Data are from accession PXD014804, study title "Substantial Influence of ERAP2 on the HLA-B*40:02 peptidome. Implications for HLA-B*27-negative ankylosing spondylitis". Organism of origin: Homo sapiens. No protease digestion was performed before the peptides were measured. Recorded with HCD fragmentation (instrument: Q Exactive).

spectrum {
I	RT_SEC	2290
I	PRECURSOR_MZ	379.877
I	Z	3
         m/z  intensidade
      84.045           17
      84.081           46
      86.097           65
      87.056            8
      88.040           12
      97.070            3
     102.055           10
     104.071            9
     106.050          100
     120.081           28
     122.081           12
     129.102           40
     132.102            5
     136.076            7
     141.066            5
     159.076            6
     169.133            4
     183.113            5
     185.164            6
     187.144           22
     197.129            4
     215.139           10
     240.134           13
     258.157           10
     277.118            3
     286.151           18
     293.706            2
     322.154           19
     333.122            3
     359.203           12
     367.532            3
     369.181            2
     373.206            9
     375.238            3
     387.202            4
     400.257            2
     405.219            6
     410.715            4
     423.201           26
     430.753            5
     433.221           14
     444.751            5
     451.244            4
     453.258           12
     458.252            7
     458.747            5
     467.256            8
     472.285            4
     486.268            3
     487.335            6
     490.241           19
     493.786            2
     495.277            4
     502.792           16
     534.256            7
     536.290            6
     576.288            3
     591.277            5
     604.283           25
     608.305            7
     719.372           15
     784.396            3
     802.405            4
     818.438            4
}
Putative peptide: KEFEGKTLVS [near certain]
Mods: none
Formula: C51H84N12O17
Theoretical neutral mass: 1136.6077 Da
Intensity explained: 47%
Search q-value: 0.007
Measured neutral mass: 1136.609 Da
Stretches of unproven order: K1-F3
Peak annotations: 84.045 [imm(E-H2O)], 84.081 [imm(K-NH3)], 86.097 [imm(L/I)], 88.040 [y1-H2O], 102.055 [imm(E)], 106.050 [y1], 120.081 [imm(F)], 240.134 [b2-H2O], 387.202 [b3-H2O], 400.257 [int GKTL], 405.219 [b3], 410.715 [b7++], 458.252 [b8-H2O++], 458.747 [b8-NH3++], 467.256 [b8++], 534.256 [b4], 591.277 [b5], 719.372 [b6], 802.405 [b7-H2O]
Probably co-isolated: REFGNLTRM[Oxidation], charge 3, m/z 380.53; its peaks: 286.151 [b2], 322.154 [y2], 423.201 [y3], 433.221 [b3], 490.241 [b4], 536.290 [y4], 604.283 [b5]